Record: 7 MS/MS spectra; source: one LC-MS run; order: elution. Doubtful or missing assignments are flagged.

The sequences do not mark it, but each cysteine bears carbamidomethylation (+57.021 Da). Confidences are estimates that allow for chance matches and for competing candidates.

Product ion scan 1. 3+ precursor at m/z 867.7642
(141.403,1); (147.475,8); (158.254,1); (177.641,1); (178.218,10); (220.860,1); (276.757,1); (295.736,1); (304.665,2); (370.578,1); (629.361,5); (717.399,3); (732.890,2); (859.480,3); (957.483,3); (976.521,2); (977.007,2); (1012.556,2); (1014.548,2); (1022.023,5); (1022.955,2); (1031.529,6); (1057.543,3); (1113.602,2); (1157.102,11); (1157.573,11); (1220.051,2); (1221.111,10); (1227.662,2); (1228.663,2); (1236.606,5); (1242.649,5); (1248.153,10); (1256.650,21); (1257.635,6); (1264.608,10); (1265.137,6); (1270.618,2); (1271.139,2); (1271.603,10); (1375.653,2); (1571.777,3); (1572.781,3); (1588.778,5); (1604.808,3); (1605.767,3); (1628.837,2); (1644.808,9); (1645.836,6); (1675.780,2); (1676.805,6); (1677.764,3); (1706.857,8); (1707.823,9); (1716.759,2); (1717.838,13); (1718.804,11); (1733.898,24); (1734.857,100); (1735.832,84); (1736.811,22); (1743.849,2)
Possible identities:
1. GSQLSARAADGSPCNVLLCSVVPSR (prob. 90%)
Elemental formula: C106H181N35O37S2; Calculated monoisotopic mass: 2600.2799 Da; Intensity explained: 14%; Measured neutral mass: 2600.271 Da
Explained peaks:
(141.403,1) ?; (147.475,8) ?; (158.254,1) ?; (177.641,1) ?; (178.218,10) ?; (220.860,1) ?; (276.757,1) ?; (295.736,1) ?; (304.665,2) ?; (370.578,1) ?; (629.361,5) z6+H; (717.399,3) c7; (732.890,2) ?; (859.480,3) c9; (957.483,3) ?; (976.521,2) ?; (977.007,2) ?; (1012.556,2) ?; (1014.548,2) z9; (1022.023,5) ?; (1022.955,2) ?; (1031.529,6) c11; (1057.543,3) ?; (1113.602,2) z10; (1157.102,11) z22 2+; (1157.573,11) ?; (1220.051,2) ?; (1221.111,10) z23 2+; (1227.662,2) z11; (1228.663,2) z11 iso1; (1236.606,5) ?; (1242.649,5) ?; (1248.153,10) ?; (1256.650,21) ?; (1257.635,6) ?; (1264.608,10) z24 2+; (1265.137,6) ?; (1270.618,2) ?; (1271.139,2) ?; (1271.603,10) ?; (1375.653,2) c14; (1571.777,3) z14; (1572.781,3) z14+H; (1588.778,5) c16; (1604.808,3) ?; (1605.767,3) ?; (1628.837,2) ?; (1644.808,9) ?; (1645.836,6) ?; (1675.780,2) ?; (1676.805,6) ?; (1677.764,3) ?; (1706.857,8) ?; (1707.823,9) ?; (1716.759,2) ?; (1717.838,13) ?; (1718.804,11) ?; (1733.898,24) ?; (1734.857,100) ?; (1735.832,84) ?; (1736.811,22) ?; (1743.849,2) z16

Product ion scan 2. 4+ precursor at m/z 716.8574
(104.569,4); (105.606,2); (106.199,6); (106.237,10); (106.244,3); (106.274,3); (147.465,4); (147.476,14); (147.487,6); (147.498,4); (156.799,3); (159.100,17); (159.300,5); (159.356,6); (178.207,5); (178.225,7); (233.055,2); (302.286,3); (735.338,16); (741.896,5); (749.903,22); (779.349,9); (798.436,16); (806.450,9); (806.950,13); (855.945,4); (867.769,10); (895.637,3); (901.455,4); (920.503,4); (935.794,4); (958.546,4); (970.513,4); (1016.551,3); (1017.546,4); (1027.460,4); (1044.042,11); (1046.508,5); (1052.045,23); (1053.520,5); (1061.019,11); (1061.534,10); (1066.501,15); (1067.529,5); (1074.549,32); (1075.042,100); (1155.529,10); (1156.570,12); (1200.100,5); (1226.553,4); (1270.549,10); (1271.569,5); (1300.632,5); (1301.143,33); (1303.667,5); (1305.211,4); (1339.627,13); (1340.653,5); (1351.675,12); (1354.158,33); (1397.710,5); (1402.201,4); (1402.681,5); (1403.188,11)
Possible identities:
1. FTAMSSHFTQDLLPEQGIQDAFPKR (prob. 90%)
Elemental formula: C128H194N34O39S; Calculated monoisotopic mass: 2863.3963 Da; Intensity explained: 37%; Measured neutral mass: 2863.400 Da
Explained peaks:
(104.569,4) ?; (105.606,2) ?; (106.199,6) ?; (106.237,10) ?; (106.244,3) ?; (106.274,3) ?; (147.465,4) ?; (147.476,14) ?; (147.487,6) ?; (147.498,4) ?; (156.799,3) ?; (159.100,17) z1; (159.300,5) ?; (159.356,6) ?; (178.207,5) ?; (178.225,7) ?; (233.055,2) ?; (302.286,3) ?; (735.338,16) ?; (741.896,5) z13 2+; (749.903,22) ?; (779.349,9) c7; (798.436,16) z14 2+; (806.450,9) ?; (806.950,13) ?; (855.945,4) z15 2+; (867.769,10) ?; (895.637,3) ?; (901.455,4) ?; (920.503,4) ?; (935.794,4) ?; (958.546,4) ?; (970.513,4) z17 2+; (1016.551,3) z9+H; (1017.546,4) z9+H iso1; (1027.460,4) c9; (1044.042,11) z18 2+; (1046.508,5) ?; (1052.045,23) ?; (1053.520,5) ?; (1061.019,11) ?; (1061.534,10) ?; (1066.501,15) ?; (1067.529,5) ?; (1074.549,32) ?; (1075.042,100) c19 2+; (1155.529,10) c10; (1156.570,12) ?; (1200.100,5) ?; (1226.553,4) ?; (1270.549,10) c11; (1271.569,5) ?; (1300.632,5) z23 2+; (1301.143,33) ?; (1303.667,5) ?; (1305.211,4) ?; (1339.627,13) ?; (1340.653,5) ?; (1351.675,12) ?; (1354.158,33) c24 2+; (1397.710,5) ?; (1402.201,4) ?; (1402.681,5) ?; (1403.188,11) ?

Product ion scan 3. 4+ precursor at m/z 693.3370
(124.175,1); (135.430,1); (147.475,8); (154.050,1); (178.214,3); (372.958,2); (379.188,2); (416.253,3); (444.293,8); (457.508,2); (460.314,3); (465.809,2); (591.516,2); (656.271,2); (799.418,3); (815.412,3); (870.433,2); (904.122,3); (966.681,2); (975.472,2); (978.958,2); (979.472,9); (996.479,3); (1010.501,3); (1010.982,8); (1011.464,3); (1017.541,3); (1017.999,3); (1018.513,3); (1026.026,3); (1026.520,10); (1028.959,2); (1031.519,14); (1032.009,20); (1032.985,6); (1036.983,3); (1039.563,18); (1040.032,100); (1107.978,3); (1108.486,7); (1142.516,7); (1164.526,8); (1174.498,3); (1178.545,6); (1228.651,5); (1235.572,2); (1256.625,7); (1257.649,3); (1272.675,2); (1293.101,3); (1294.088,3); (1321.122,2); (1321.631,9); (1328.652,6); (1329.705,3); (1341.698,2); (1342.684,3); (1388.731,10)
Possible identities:
1. LGDIHFDDDEHFTPPTSDTGISLLK (prob. 90%)
Elemental formula: C123H184N30O43; Calculated monoisotopic mass: 2769.3134 Da; Intensity explained: 15%; Measured neutral mass: 2769.319 Da
Explained peaks:
(124.175,1) ?; (135.430,1) ?; (147.475,8) ?; (154.050,1) ?; (178.214,3) ?; (372.958,2) ?; (379.188,2) ?; (416.253,3) c4; (444.293,8) z4; (457.508,2) ?; (460.314,3) y4; (465.809,2) ?; (591.516,2) ?; (656.271,2) c11 2+; (799.418,3) z15 2+; (815.412,3) c7; (870.433,2) ?; (904.122,3) ?; (966.681,2) ?; (975.472,2) ?; (978.958,2) z18 2+; (979.472,9) ?; (996.479,3) ?; (1010.501,3) ?; (1010.982,8) ?; (1011.464,3) ?; (1017.541,3) ?; (1017.999,3) ?; (1018.513,3) ?; (1026.026,3) ?; (1026.520,10) ?; (1028.959,2) c18 2+; (1031.519,14) ?; (1032.009,20) ?; (1032.985,6) ?; (1036.983,3) ?; (1039.563,18) ?; (1040.032,100) ?; (1107.978,3) c20 2+; (1108.486,7) c20 2+ iso1; (1142.516,7) ?; (1164.526,8) c21 2+; (1174.498,3) c10; (1178.545,6) z21 2+; (1228.651,5) ?; (1235.572,2) ?; (1256.625,7) ?; (1257.649,3) ?; (1272.675,2) ?; (1293.101,3) ?; (1294.088,3) ?; (1321.122,2) c24 2+; (1321.631,9) ?; (1328.652,6) ?; (1329.705,3) ?; (1341.698,2) ?; (1342.684,3) ?; (1388.731,10) ?

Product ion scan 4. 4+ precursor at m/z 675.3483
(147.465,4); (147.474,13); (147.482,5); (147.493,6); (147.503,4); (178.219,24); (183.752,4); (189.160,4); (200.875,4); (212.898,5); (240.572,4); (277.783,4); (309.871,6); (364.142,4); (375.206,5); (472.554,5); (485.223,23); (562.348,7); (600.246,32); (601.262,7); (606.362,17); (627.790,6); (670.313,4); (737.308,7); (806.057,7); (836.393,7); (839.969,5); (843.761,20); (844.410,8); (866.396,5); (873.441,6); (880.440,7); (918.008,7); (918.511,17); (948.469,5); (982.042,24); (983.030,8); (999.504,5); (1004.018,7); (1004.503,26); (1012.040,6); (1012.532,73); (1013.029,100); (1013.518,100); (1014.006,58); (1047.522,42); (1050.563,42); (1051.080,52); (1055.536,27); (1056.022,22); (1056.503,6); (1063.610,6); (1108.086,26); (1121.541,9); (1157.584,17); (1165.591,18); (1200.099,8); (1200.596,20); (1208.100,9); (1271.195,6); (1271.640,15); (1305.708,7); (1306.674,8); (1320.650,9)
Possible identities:
1. GLISAFTIAHELGHTLGVQHDDNPR (prob. 90%)
Elemental formula: C118H184N36O37; Calculated monoisotopic mass: 2697.3623 Da; Intensity explained: 26%; Measured neutral mass: 2697.364 Da
Explained peaks:
(147.465,4) ?; (147.474,13) ?; (147.482,5) ?; (147.493,6) ?; (147.503,4) ?; (178.219,24) ?; (183.752,4) ?; (189.160,4) ?; (200.875,4) ?; (212.898,5) ?; (240.572,4) ?; (277.783,4) ?; (309.871,6) ?; (364.142,4) ?; (375.206,5) ?; (472.554,5) ?; (485.223,23) z4; (562.348,7) ?; (600.246,32) z5; (601.262,7) ?; (606.362,17) c6; (627.790,6) ?; (670.313,4) ?; (737.308,7) z6; (806.057,7) ?; (836.393,7) z15 2+; (839.969,5) c16 2+; (843.761,20) ?; (844.410,8) ?; (866.396,5) ?; (873.441,6) ?; (880.440,7) ?; (918.008,7) c18 2+; (918.511,17) ?; (948.469,5) ?; (982.042,24) c19 2+; (983.030,8) ?; (999.504,5) ?; (1004.018,7) ?; (1004.503,26) ?; (1012.040,6) ?; (1012.532,73) ?; (1013.029,100) ?; (1013.518,100) ?; (1014.006,58) ?; (1047.522,42) z19 2+; (1050.563,42) c20 2+; (1051.080,52) ?; (1055.536,27) ?; (1056.022,22) ?; (1056.503,6) ?; (1063.610,6) ?; (1108.086,26) c21 2+; (1121.541,9) ?; (1157.584,17) ?; (1165.591,18) c22 2+; (1200.099,8) z22 2+; (1200.596,20) z22 2+ iso1; (1208.100,9) ?; (1271.195,6) ?; (1271.640,15) ?; (1305.708,7) ?; (1306.674,8) ?; (1320.650,9) ?

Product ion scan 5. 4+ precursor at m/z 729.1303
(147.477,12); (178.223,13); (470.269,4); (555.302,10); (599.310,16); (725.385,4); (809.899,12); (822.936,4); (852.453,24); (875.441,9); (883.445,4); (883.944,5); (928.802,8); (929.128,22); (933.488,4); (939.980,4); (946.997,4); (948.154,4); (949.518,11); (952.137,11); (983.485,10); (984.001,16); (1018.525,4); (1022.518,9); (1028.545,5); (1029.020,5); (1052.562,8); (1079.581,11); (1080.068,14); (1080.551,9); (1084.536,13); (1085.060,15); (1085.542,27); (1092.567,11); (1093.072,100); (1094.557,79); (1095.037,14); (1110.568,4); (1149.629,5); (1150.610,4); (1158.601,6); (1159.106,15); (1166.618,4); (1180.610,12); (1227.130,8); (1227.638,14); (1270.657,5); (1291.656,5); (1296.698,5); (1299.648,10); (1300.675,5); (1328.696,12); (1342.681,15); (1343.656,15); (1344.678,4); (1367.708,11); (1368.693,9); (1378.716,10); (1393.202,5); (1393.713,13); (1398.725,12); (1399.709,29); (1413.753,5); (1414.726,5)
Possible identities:
1. LTTEHLYFTFNPHFISLPPSTPPTR (prob. 99%)
Elemental formula: C138H201N33O37; Calculated monoisotopic mass: 2912.4861 Da; Intensity explained: 30%; Measured neutral mass: 2912.492 Da
Explained peaks:
(147.477,12) ?; (178.223,13) ?; (470.269,4) y4; (555.302,10) z5; (599.310,16) c5; (725.385,4) ?; (809.899,12) c13 2+; (822.936,4) z15 2+; (852.453,24) y8; (875.441,9) ?; (883.445,4) c14 2+; (883.944,5) c14 2+ iso1; (928.802,8) z24 3+; (929.128,22) z24 3+ iso1; (933.488,4) ?; (939.980,4) c15 2+; (946.997,4) z17 2+; (948.154,4) ?; (949.518,11) z9; (952.137,11) ?; (983.485,10) c16 2+; (984.001,16) ?; (1018.525,4) ?; (1022.518,9) c8; (1028.545,5) ?; (1029.020,5) ?; (1052.562,8) ?; (1079.581,11) ?; (1080.068,14) ?; (1080.551,9) ?; (1084.536,13) ?; (1085.060,15) ?; (1085.542,27) ?; (1092.567,11) ?; (1093.072,100) ?; (1094.557,79) ?; (1095.037,14) ?; (1110.568,4) ?; (1149.629,5) z11; (1150.610,4) ?; (1158.601,6) z20 2+; (1159.106,15) z20 2+ iso1; (1166.618,4) ?; (1180.610,12) c20 2+; (1227.130,8) z21 2+; (1227.638,14) z21 2+ iso1; (1270.657,5) c10; (1291.656,5) z22 2+; (1296.698,5) z12; (1299.648,10) ?; (1300.675,5) ?; (1328.696,12) ?; (1342.681,15) ?; (1343.656,15) ?; (1344.678,4) ?; (1367.708,11) ?; (1368.693,9) ?; (1378.716,10) c24 2+; (1393.202,5) ?; (1393.713,13) ?; (1398.725,12) ?; (1399.709,29) ?; (1413.753,5) ?; (1414.726,5) ?

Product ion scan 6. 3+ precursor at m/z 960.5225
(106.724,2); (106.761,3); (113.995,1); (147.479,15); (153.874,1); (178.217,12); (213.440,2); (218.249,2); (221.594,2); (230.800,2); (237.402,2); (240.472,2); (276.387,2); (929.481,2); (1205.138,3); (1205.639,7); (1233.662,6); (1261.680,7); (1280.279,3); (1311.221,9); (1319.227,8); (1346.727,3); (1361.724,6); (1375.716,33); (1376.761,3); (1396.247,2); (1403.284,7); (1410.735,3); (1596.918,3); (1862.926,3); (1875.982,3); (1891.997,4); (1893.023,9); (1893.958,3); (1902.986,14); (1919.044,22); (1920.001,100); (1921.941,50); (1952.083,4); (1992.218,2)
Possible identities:
1. IEVLTTTDSQKLLHQLNALLEQESR (prob. 90%)
Elemental formula: C124H211N35O43; Calculated monoisotopic mass: 2878.5400 Da; Intensity explained: 22%; Measured neutral mass: 2878.546 Da
Explained peaks:
(106.724,2) ?; (106.761,3) ?; (113.995,1) ?; (147.479,15) ?; (153.874,1) ?; (178.217,12) ?; (213.440,2) ?; (218.249,2) ?; (221.594,2) ?; (230.800,2) ?; (237.402,2) ?; (240.472,2) ?; (276.387,2) ?; (929.481,2) z8; (1205.138,3) z21 2+; (1205.639,7) z21 2+ iso1; (1233.662,6) c11; (1261.680,7) z22 2+; (1280.279,3) ?; (1311.221,9) z23 2+; (1319.227,8) ?; (1346.727,3) c12; (1361.724,6) c24 2+; (1375.716,33) z24 2+; (1376.761,3) ?; (1396.247,2) ?; (1403.284,7) ?; (1410.735,3) ?; (1596.918,3) c14; (1862.926,3) ?; (1875.982,3) ?; (1891.997,4) ?; (1893.023,9) ?; (1893.958,3) ?; (1902.986,14) ?; (1919.044,22) ?; (1920.001,100) ?; (1921.941,50) ?; (1952.083,4) c17; (1992.218,2) ?

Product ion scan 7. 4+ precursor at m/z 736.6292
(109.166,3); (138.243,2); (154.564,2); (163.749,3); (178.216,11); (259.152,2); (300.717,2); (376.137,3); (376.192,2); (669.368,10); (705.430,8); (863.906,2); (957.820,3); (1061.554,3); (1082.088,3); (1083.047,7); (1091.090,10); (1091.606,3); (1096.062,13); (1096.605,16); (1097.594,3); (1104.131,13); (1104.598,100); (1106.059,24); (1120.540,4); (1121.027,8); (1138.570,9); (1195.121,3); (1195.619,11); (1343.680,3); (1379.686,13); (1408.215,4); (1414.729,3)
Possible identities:
1. GLLTFRDVAVEFSLEEWEHLEPAQK (prob. 60%)
Measured neutral mass: 2942.488 Da
Explained peaks:
(109.166,3) ?; (138.243,2) ?; (154.564,2) ?; (163.749,3) ?; (178.216,11) ?; (259.152,2) z2; (300.717,2) ?; (376.137,3) ?; (376.192,2) ?; (669.368,10) z6; (705.430,8) c6; (863.906,2) z14 2+; (957.820,3) ?; (1061.554,3) ?; (1082.088,3) ?; (1083.047,7) ?; (1091.090,10) ?; (1091.606,3) ?; (1096.062,13) ?; (1096.605,16) ?; (1097.594,3) ?; (1104.131,13) ?; (1104.598,100) ?; (1106.059,24) ?; (1120.540,4) z19 2+; (1121.027,8) ?; (1138.570,9) c19 2+; (1195.121,3) c20 2+; (1195.619,11) ?; (1343.680,3) c23 2+; (1379.686,13) ?; (1408.215,4) ?; (1414.729,3) ?

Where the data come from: Sample conditions: run type: standard; material: synthetic tryptic peptide pool. Acquisition details: instrument Orbitrap Fusion ETD, fragmentation ETD. No biological sample was used; the peptides were synthesised.